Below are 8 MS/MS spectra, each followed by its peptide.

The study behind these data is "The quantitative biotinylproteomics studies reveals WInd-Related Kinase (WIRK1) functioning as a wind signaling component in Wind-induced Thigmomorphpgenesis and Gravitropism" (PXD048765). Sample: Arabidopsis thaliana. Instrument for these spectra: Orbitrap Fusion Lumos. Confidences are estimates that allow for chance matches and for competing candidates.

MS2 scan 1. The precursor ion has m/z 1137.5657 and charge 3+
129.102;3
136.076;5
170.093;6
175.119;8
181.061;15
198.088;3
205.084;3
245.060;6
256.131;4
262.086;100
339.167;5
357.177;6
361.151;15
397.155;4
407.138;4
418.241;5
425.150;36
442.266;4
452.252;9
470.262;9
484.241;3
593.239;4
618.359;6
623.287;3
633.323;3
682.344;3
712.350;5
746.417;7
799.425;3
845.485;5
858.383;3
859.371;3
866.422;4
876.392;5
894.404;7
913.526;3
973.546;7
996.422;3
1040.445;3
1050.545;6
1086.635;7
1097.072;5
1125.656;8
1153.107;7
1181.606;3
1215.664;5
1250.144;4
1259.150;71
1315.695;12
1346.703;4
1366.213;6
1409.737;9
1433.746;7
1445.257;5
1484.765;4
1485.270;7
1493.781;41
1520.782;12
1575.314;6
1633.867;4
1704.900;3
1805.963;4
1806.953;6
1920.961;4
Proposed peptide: NM(+15.99)YPASTIPDLSAIDTALSSMELQVQSIKDR
Probability correct: 0.99
Error: +0.2 ppm
Species: Arabidopsis thaliana
Labelled peaks: 175.119 is y1, 418.241 is y3, 618.359 is y5, 746.417 is y6, 845.485 is y7, 973.546 is y8, 1086.635 is y9, 1215.664 is y10, 1346.703 is y11, 1433.746 is y12, 1520.782 is y13, 1633.867 is y14, 1704.900 is y15, 1805.963 is y16, 1920.961 is y17, 1153.107 is y21++, 1259.150 is y23++, 1315.695 is y24++, 1366.213 is y25++, 1409.737 is y26++, 1445.257 is y27++, 1493.781 is y28++, 1575.314 is y29++, 1050.545 is y29+++, 262.086 is b2, 425.150 is b3, 593.239 is b5, 894.404 is b8, 1250.144 is y23-H2O++, 1484.765 is y28-H2O++, 1485.270 is y28-NH3++, 198.088 is b2-CH4SO, 245.060 is b2-NH3, 361.151 is b3-CH4SO, 407.138 is b3-H2O, 876.392 is b8-H2O, 397.155 is a3, 866.422 is a8, 256.131 is internal-PAS, 357.177 is internal-PAST, 470.262 is internal-ELQV, 484.241 is internal-PDLSA, 136.076 is immonium Y, 1806.953 is y16 isotope

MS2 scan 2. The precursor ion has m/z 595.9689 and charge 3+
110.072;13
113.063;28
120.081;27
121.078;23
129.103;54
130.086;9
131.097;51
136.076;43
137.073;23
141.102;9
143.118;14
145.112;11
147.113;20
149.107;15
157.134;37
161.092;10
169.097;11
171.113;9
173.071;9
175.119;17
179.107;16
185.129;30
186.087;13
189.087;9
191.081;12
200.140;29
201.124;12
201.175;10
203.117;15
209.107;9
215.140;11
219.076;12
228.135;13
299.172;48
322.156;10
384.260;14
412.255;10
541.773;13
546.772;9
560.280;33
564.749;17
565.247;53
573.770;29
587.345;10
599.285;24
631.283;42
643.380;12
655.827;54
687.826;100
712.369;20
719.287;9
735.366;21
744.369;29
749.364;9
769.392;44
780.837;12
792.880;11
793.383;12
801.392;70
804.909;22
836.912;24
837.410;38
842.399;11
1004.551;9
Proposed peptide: LANILDNEAPRQEM(+15.99)R
Probability correct: 0.99
Error: +0.5 ppm
Species: Arabidopsis thaliana
Labelled peaks: 175.119 is y1, 322.156 is y2, 735.366 is y5, 573.770 is y9++, 631.283 is y10++, 687.826 is y11++, 744.369 is y12++, 801.392 is y13++, 836.912 is y14++, 185.129 is b2, 299.172 is b3, 412.255 is b4, 541.773 is y9-CH4SO++, 599.285 is y10-CH4SO++, 655.827 is y11-CH4SO++, 712.369 is y12-CH4SO++, 769.392 is y13-CH4SO++, 792.880 is y13-NH3++, 804.909 is y14-CH4SO++, 157.134 is a2, 384.260 is a4, 793.383 is y13-NH3++ isotope, 837.410 is y14++ isotope

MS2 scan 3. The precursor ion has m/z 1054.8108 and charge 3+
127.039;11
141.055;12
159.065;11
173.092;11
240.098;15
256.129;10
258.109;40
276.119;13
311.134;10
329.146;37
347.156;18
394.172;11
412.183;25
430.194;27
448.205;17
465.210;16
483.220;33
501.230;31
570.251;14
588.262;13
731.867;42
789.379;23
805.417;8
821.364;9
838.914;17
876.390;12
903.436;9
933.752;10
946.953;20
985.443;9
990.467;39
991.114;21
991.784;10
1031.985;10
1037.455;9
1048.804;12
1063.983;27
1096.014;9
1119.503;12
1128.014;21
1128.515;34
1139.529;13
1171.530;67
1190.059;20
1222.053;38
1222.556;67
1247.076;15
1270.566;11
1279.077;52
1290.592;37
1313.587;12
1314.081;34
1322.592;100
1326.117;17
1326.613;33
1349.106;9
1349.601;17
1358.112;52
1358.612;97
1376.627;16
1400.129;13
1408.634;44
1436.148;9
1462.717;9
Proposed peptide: SSTATASNTSQM(+15.99)SSEVDSVRGEESSLQNTR
Probability correct: 0.99
Error: +2.9 ppm
Species: Arabidopsis thaliana
Labelled peaks: 805.417 is y7, 1462.717 is y13, 731.867 is y13++, 789.379 is y14++, 838.914 is y15++, 903.436 is y16++, 946.953 is y17++, 990.467 is y18++, 1063.983 is y19++, 1128.014 is y20++, 1171.530 is y21++, 1222.053 is y22++, 1279.077 is y23++, 1322.592 is y24++, 1358.112 is y25++, 1408.634 is y26++, 276.119 is b3, 347.156 is b4, 448.205 is b5, 821.364 is b9, 1031.985 is y19-CH4SO++, 1096.014 is y20-CH4SO++, 1119.503 is y20-NH3++, 1139.529 is y21-CH4SO++, 1190.059 is y22-CH4SO++, 1247.076 is y23-CH4SO++, 1290.592 is y24-CH4SO++, 1313.587 is y24-H2O++, 1326.117 is y25-CH4SO++, 1349.106 is y25-H2O++, 1349.601 is y25-NH3++, 1376.627 is y26-CH4SO++, 1400.129 is y26-NH3++, 258.109 is b3-H2O, 329.146 is b4-H2O, 430.194 is b5-H2O, 501.230 is b6-H2O, 588.262 is b7-H2O, 1314.081 is b26-H2O++, 1048.804 is p-H2O+++, 173.092 is internal-TA, 1128.515 is y20++ isotope, 1222.556 is y22++ isotope, 1326.613 is y25-CH4SO++ isotope, 1358.612 is y25++ isotope

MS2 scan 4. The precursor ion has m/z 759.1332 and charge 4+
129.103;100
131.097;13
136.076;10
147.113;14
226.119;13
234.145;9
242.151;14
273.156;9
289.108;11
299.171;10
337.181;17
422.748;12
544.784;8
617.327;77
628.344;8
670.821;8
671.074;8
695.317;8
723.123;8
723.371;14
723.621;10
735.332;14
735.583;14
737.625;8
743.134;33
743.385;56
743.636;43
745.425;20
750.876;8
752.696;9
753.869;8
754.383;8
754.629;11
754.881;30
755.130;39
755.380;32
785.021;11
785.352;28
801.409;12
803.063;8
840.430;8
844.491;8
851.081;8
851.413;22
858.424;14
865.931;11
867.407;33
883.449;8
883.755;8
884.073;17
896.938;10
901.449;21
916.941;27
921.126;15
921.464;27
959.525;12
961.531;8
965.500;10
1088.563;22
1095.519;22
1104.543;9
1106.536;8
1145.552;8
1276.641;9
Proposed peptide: SGKNQLM(+15.99)ESLKAEGEDVIEDVKPTGQSK
Probability correct: 0.99
Error: +2.1 ppm
Species: Arabidopsis thaliana
Labelled peaks: 147.113 is y1, 234.145 is y2, 617.327 is y6, 745.425 is y7, 844.491 is y8, 422.748 is y8++, 959.525 is y9, 1088.563 is y10, 544.784 is y10++, 801.409 is y15++, 865.931 is y16++, 901.449 is y17++, 965.500 is y18++, 840.430 is y23+++, 921.126 is y25+++, 723.123 is y26++++, 273.156 is b3, 628.344 is b6, 1104.543 is b10, 867.407 is b16++, 916.941 is b17++, 1095.519 is b20++, 129.103 is y1-H2O, 743.134 is p-CH4SO++++, 754.629 is p-H2O++++, 754.881 is p-NH3++++, 723.371 is y26++++ isotope, 723.621 is y26++++ 2nd isotope, 743.385 is p-CH4SO++++ isotope, 743.636 is p-CH4SO++++ 2nd isotope, 755.130 is p-NH3++++ isotope, 755.380 is p-NH3++++ 2nd isotope, 921.464 is y25+++ isotope

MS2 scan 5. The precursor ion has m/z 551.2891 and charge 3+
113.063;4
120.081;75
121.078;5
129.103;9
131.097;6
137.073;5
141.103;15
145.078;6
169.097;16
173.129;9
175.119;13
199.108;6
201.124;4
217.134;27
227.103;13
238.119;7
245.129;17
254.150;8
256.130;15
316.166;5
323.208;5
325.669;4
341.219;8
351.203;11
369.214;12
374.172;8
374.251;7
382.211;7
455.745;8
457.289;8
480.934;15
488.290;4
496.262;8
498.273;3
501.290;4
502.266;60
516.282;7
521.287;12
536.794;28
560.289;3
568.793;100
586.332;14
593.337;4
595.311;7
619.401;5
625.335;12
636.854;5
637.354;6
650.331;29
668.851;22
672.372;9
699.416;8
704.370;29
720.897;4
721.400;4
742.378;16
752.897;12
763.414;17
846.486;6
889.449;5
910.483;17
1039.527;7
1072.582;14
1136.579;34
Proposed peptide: FPASLPEFLEM(+15.99)AKR
Probability correct: 0.99
Error: +0.9 ppm
Labelled peaks: 175.119 is y1, 374.251 is y3, 521.287 is y4, 650.331 is y5, 325.669 is y5++, 763.414 is y6, 382.211 is y6++, 910.483 is y7, 455.745 is y7++, 1039.527 is y8, 1136.579 is y9, 568.793 is y9++, 625.335 is y10++, 668.851 is y11++, 704.370 is y12++, 752.897 is y13++, 502.266 is y13+++, 245.129 is b2, 316.166 is b3, 516.282 is b5, 742.378 is b7, 889.449 is b8, 457.289 is y4-CH4SO, 586.332 is y5-CH4SO, 699.416 is y6-CH4SO, 846.486 is y7-CH4SO, 1072.582 is y9-CH4SO, 536.794 is y9-CH4SO++, 593.337 is y10-CH4SO++, 636.854 is y11-CH4SO++, 672.372 is y12-CH4SO++, 720.897 is y13-CH4SO++, 498.273 is b5-H2O, 217.134 is a2, 488.290 is a5, 141.103 is internal-PA-CO, 169.097 is internal-PA, 173.129 is internal-SL-CO, 199.108 is internal-PE-CO, 201.124 is internal-SL, 227.103 is internal-PE, 238.119 is internal-PAS-H2O, 256.130 is internal-PAS, 369.214 is internal-PASL, 374.172 is internal-PEF, 595.311 is internal-PASLPE, 120.081 is immonium F, 637.354 is y11-CH4SO++ isotope, 721.400 is y13-CH4SO++ isotope

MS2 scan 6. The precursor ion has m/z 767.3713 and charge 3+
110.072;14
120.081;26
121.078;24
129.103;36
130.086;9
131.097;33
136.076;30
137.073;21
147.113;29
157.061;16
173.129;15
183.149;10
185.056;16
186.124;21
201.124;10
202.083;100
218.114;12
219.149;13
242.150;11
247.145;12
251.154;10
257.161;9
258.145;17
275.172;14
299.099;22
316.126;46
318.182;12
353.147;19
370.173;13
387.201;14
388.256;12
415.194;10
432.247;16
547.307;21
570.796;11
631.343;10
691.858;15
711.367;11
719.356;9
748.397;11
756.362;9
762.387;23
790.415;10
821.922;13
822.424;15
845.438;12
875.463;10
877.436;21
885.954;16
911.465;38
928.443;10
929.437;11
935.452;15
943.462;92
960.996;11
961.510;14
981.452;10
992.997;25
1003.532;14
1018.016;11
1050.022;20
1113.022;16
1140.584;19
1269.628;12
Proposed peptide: SNNVDQM(+15.99)LLEHQLMNELQK
Probability correct: 0.99
Error: -0.7 ppm
Labelled peaks: 147.113 is y1, 275.172 is y2, 388.256 is y3, 631.343 is y5, 762.387 is y6, 875.463 is y7, 1003.532 is y8, 1140.584 is y9, 570.796 is y9++, 1269.628 is y10, 691.858 is y11++, 748.397 is y12++, 821.922 is y13++, 885.954 is y14++, 943.462 is y15++, 992.997 is y16++, 1050.022 is y17++, 202.083 is b2, 316.126 is b3, 415.194 is b4, 129.103 is y1-H2O, 130.086 is y1-NH3, 257.161 is y2-H2O, 258.145 is y2-NH3, 877.436 is y14-NH3++, 911.465 is y15-CH4SO++, 960.996 is y16-CH4SO++, 1018.016 is y17-CH4SO++, 185.056 is b2-NH3, 299.099 is b3-NH3, 387.201 is a4, 242.150 is internal-QL, 110.072 is immonium H, 822.424 is y13++ isotope, 961.510 is y16-CH4SO++ isotope

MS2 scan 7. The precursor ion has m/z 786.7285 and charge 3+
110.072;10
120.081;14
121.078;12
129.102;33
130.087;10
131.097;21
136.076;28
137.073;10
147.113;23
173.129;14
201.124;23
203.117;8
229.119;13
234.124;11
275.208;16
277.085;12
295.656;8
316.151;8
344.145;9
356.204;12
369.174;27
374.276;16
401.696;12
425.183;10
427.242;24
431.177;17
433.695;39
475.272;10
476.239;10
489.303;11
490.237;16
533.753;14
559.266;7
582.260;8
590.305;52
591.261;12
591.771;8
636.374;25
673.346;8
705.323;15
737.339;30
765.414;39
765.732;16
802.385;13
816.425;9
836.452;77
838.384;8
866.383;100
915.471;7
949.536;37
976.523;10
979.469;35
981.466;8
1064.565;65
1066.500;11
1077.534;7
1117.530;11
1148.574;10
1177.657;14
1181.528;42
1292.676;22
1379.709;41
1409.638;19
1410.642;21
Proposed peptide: RAQAYM(+15.99)ELSDLDLAEFDVKK
Probability correct: 0.99
Error: +2.7 ppm
Species: Arabidopsis thaliana
Labelled peaks: 147.113 is y1, 275.208 is y2, 374.276 is y3, 489.303 is y4, 636.374 is y5, 765.414 is y6, 836.452 is y7, 949.536 is y8, 475.272 is y8++, 1064.565 is y9, 1177.657 is y10, 1292.676 is y11, 1379.709 is y12, 356.204 is b3, 427.242 is b4, 590.305 is b5, 295.656 is b5++, 737.339 is b6, 369.174 is b6++, 866.383 is b7, 433.695 is b7++, 979.469 is b8, 490.237 is b8++, 1066.500 is b9, 533.753 is b9++, 1181.528 is b10, 591.261 is b10++, 1409.638 is b12, 705.323 is b12++, 129.102 is y1-H2O, 130.087 is y1-NH3, 673.346 is b6-CH4SO, 802.385 is b7-CH4SO, 425.183 is b7-NH3++, 915.471 is b8-CH4SO, 1117.530 is b10-CH4SO, 582.260 is b10-H2O++, 838.384 is a7, 173.129 is internal-LS-CO, 201.124 is internal-LS, 229.119 is internal-DL, 277.085 is internal-M(+15.99)E, 316.151 is internal-LSD, 344.145 is internal-DLD, 431.177 is internal-SDLD, 120.081 is immonium F, 136.076 is immonium Y, 591.771 is b10++ isotope, 1410.642 is b12 isotope

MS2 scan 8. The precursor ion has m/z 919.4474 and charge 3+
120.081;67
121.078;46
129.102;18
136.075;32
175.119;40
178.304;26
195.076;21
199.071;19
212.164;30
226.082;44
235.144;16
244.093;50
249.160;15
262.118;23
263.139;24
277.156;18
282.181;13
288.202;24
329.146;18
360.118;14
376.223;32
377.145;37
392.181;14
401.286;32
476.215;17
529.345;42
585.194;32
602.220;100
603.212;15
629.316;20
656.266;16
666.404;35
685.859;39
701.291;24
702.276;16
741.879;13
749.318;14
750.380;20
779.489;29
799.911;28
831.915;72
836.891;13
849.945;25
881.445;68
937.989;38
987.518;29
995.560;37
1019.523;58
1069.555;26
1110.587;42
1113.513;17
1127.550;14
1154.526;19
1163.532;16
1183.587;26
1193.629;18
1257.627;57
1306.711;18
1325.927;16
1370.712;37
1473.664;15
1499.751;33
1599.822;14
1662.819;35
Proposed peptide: ENFNDVYIVYELM(+15.99)DTDLHQIIR
Probability correct: 0.99
Error: +1.5 ppm
Species: Arabidopsis thaliana
Labelled peaks: 175.119 is y1, 288.202 is y2, 401.286 is y3, 529.345 is y4, 666.404 is y5, 779.489 is y6, 995.560 is y8, 1110.587 is y9, 629.316 is y10++, 1370.712 is y11, 685.859 is y11++, 750.380 is y12++, 1662.819 is y13, 831.915 is y13++, 881.445 is y14++, 937.989 is y15++, 1019.523 is y16++, 1183.587 is y19++, 244.093 is b2, 1193.629 is y10-CH4SO, 1306.711 is y11-CH4SO, 799.911 is y13-CH4SO++, 987.518 is y16-CH4SO++, 226.082 is b2-H2O, 602.220 is b5-H2O, 603.212 is b5-NH3, 701.291 is b6-H2O, 702.276 is b6-NH3, 235.144 is internal-VY-CO, 249.160 is internal-YI-CO, 262.118 is internal-NF, 263.139 is internal-VY, 277.156 is internal-YI, 329.146 is internal-NDV, 376.223 is internal-VYI, 377.145 is internal-FND, 392.181 is internal-VYE, 476.215 is internal-FNDV, 120.081 is immonium F, 136.075 is immonium Y